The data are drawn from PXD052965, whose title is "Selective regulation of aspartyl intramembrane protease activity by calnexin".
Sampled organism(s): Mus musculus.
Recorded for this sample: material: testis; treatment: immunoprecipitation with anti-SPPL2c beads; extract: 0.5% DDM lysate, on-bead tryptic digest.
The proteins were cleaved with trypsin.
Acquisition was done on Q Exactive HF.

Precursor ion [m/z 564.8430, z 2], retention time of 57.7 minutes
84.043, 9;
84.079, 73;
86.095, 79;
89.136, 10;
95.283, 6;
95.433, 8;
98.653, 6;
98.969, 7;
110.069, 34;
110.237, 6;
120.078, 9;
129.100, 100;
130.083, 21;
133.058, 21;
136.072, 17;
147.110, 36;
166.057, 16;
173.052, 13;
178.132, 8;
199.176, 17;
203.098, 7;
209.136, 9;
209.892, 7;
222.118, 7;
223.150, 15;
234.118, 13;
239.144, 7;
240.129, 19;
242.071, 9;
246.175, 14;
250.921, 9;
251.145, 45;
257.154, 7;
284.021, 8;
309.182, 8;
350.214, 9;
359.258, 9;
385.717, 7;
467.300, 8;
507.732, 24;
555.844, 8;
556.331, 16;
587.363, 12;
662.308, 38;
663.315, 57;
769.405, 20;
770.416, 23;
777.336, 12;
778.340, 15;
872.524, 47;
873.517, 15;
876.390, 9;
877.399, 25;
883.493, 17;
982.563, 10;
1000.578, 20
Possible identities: {"KGAAQGTGVLVK": 0.90}
Formula: C49H89N15O15
Monoisotopic mass: 1127.6663 Da
Precursor error: +4.6 ppm
Bond coverage: 5 of 11
Species: Mus musculus
Neutral mass: 1127.671 Da
Stretches of unproven order: G2-A3, A4-V9
Fragment ions: 147.110 (y(1)), 246.175 (y(2)), 359.258 (y(3)), 872.524 (y(9)), 1000.578 (y(11)), 257.154 (b(3)), 770.416 (b(9)), 385.717 (b(9)++), 883.493 (b(10)), 982.563 (b(11)), 129.100 (y(1)-H2O), 130.083 (y(1)-NH3), 239.144 (b(3)-H2O), 240.129 (b(3)-NH3), 555.844 (precursor-H2O++), 556.331 (precursor-NH3++), 84.043 (imm. Q-NH3), 84.079 (imm. K-NH3), 86.095 (imm. L/I), 873.517 (y(9) 13C)